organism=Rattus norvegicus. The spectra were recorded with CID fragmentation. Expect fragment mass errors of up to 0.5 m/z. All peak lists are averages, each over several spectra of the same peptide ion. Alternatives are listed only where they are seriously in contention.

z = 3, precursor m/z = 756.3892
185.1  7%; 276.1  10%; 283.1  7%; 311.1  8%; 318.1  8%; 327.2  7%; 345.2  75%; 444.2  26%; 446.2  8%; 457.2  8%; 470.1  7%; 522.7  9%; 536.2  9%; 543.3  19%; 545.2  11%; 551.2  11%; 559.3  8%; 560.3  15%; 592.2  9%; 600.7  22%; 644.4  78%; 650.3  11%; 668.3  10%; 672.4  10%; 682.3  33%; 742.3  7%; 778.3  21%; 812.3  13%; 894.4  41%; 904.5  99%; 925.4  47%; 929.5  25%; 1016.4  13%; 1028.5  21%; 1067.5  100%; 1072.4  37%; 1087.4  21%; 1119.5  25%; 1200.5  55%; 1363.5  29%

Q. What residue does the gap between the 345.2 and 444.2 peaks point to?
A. They sit 99.0 apart, and that matches valine (V) (residue mass 99.1).

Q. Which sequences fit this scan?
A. IAVDHNQM[Oxidation]FQYFITVVPTK (99%)

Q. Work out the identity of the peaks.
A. 185.1 [b2] | 327.2 [y3-H2O] | 345.2 [y3] | 444.2 [y4] | 536.2 [b5] | 543.3 [y5] | 592.2 [b10-NH3^2 or b10-H2O^2] | 600.7 [b10^2] | 644.4 [y6] | 650.3 [b6] | 672.4 [y11^2] | 682.3 [b11^2] | 778.3 [b7] | 812.3 [b13^2] | 904.5 [y8] | 925.4 [b8] | 1067.5 [y9] | 1072.4 [b9] | 1200.5 [b10] | 1363.5 [b11]

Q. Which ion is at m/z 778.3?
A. The peak at m/z 778.3 comes from b7, that is, the first 7 residues (IAVDHNQ), charge 1+.

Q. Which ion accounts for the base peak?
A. mz=1067.5; ion=y9; description=the last 9 residues (YFITVVPTK), charge 1+

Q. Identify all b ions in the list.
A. b2, b5, b6, b7, b8, b9, b10, b11 and b13.

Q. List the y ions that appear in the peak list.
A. y3, y4, y5, y6, y8, y9 and y11.